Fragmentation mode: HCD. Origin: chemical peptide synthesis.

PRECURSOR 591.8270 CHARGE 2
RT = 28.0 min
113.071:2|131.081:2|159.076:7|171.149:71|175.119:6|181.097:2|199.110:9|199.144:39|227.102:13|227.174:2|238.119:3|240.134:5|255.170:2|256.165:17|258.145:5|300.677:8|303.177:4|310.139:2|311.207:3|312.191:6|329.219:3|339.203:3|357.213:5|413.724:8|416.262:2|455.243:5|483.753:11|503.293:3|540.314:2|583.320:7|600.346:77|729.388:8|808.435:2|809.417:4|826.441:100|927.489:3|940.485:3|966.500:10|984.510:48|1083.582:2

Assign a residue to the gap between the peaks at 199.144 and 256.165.
The gap amounts to 57.021; the matching residue is glycine (G) at residue mass 57.021.

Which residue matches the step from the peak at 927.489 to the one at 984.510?
Peak-to-peak difference 57.021; matches glycine (G), residue mass 57.021.

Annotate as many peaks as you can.
131.081 is int(GT-CO), 159.076 is int(GT), 171.149 is a2, 175.119 is y1, 181.097 is int(TP-H2O), 199.110 is int(TP), 199.144 is b2, 227.102 is int(PE), 240.134 is int(VGT-H2O), 256.165 is b3, 258.145 is int(VGT), 300.677 is y6++, 303.177 is y3, 329.219 is a4, 339.203 is b4-H2O, 357.213 is b4, 413.724 is y8++, 416.262 is y4, 455.243 is y9-H2O++, 483.753 is y10-H2O++, 503.293 is y5, 600.346 is y6, 729.388 is y7, 808.435 is y8-H2O, 809.417 is y8-NH3, 826.441 is y8, 927.489 is y9, 966.500 is y10-H2O, 984.510 is y10, 1083.582 is y11

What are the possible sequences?
VVGTPEPSLGAR
Reliability: near certain

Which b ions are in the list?
b2, b3 and b4.